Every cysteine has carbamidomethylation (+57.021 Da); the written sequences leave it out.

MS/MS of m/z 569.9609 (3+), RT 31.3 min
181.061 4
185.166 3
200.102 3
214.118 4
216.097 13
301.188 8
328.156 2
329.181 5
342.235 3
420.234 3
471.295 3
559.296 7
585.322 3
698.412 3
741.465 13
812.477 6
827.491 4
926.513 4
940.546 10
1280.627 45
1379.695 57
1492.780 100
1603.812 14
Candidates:
1) SQLVYYDRPDVAGPK (confidence 99%)
Modified residues: none; Chemical formula: C77H118N20O24; Intensity explained: 80%; Bonds covered: 7 of 14; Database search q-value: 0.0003; Order taken from the database: S1-Q2, Y6-D7, R8-D10, V11-A12, G13-K15
Explained peaks: b2 = 216.097 | y3 = 301.188 | b3 = 329.181 | y8++ = 420.234 | y5 = 471.295 | y10++ = 559.296 | y11 = 1280.627 | y12 = 1379.695 | y13 = 1492.780 | y14-NH3 = 1603.812

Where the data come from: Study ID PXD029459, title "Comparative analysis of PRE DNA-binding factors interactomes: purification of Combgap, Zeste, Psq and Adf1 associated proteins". Organism(s): Drosophila melanogaster. Experimental condition: strain: S2 cells; material: nuclear extract; extract: immunoprecipitation eluate. Digestion was done with trypsin. Measured on Orbitrap Fusion Lumos.